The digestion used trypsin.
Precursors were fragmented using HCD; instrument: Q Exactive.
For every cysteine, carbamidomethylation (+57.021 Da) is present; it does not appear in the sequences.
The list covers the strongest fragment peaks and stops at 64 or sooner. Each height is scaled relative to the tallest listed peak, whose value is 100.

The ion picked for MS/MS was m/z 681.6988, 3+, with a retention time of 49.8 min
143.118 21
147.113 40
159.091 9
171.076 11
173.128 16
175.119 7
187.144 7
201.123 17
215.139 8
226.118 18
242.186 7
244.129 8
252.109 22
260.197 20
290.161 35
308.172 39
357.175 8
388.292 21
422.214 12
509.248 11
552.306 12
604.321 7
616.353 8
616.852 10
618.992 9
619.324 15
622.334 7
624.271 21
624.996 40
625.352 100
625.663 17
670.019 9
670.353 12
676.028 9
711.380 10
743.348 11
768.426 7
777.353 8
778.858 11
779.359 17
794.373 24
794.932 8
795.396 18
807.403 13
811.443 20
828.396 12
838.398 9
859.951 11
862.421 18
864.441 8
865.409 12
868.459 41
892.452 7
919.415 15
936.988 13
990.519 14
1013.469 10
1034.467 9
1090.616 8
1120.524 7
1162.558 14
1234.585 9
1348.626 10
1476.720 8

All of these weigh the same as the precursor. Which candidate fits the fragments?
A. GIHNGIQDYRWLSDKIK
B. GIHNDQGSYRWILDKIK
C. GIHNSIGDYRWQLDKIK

(C)

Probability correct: 99%
Assignments: 143.118 a2, 147.113 y1, 159.091 immonium W, 173.128 internal SI-CO, 201.123 internal SI, 242.186 y2-H2O, 244.129 internal DK, 252.109 internal HN, 260.197 y2, 290.161 b3-H2O, 308.172 b3, 357.175 internal QLD, 388.292 y3, 422.214 b4, 509.248 b5, 604.321 b6-H2O, 616.353 y9-H2O++, 616.852 y9-H2O++ 13C, 622.334 b6, 624.996 y15+++, 625.352 y9++, 676.028 precursor-NH3+++, 711.380 y11++, 777.353 b8-NH3, 794.373 b8, 811.443 y13++, 828.396 b14++, 859.951 y14-NH3++, 868.459 y14++, 892.452 b15++, 936.988 y15++